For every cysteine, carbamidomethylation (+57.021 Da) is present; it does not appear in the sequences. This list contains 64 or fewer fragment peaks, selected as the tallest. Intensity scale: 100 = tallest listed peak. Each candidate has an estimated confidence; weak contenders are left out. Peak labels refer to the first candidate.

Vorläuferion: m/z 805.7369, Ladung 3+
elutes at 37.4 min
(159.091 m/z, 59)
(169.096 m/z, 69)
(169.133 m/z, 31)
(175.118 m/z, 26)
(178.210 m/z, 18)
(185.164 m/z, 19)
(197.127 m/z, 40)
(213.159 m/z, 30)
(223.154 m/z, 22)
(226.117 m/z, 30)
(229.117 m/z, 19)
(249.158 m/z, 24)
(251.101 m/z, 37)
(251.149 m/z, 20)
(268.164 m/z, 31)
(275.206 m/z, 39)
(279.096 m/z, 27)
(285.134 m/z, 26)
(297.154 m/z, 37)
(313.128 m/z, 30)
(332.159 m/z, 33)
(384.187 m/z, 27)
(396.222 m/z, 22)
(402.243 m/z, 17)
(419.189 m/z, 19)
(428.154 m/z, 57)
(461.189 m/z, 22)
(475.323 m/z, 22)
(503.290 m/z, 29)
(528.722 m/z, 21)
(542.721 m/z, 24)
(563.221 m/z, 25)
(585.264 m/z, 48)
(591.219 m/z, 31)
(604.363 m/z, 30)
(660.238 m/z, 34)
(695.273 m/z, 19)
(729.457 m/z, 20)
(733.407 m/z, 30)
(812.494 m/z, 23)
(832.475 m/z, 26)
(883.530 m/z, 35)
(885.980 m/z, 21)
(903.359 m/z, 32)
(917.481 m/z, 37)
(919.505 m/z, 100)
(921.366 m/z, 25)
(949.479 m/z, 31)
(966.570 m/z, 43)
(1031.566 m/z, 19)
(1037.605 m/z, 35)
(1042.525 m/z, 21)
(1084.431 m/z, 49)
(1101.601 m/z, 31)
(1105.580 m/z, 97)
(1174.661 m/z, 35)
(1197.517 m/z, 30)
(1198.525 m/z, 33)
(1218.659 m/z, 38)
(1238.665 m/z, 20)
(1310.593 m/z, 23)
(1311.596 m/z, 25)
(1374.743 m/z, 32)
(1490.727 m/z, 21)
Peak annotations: 175.118 is y1 +R, 402.243 is y3 +LN, 503.290 is y4 +T, 729.457 is y6 +IL, 949.479 is y17++, 197.127 is b2 +VP, 268.164 is b3 +A, 812.494 is y7-CH4SO, 883.530 is y8-CH4SO, 1101.601 is y10-CH4SO, 1238.665 is y11-CH4SO, 917.481 is y17-CH4SO++, 169.133 is a2
Candidates:
* VPAYSPQAVAEHAM(+15.99)AM(+15.99)ILTLNR 0.90
Formula: C105H171N29O32S2
Calculated mass: 2414.2086 Da
Error: -8.2 ppm
Matched intensity: 18%
Cleavages seen: 7 of 21
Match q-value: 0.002
Protein match: D-isomer specific 2-hydroxyacid dehydrogenase, NAD-binding (Fjoh_1917, A5FIM6)
Location: 98-119
Precursor neutral mass: 2414.189 Da

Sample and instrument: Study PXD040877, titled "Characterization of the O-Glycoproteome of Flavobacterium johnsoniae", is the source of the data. Sample: Flavobacterium johnsoniae UW101. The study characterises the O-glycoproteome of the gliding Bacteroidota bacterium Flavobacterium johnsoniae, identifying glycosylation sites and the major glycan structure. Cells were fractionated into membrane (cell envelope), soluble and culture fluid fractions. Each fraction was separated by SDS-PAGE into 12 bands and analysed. Sample conditions: strain: UW101; material: soluble fraction; extract: SDS-PAGE gel bands, trypsin digest. Proteins were cut into peptides with trypsin. Instrument for these spectra: Orbitrap Fusion Lumos.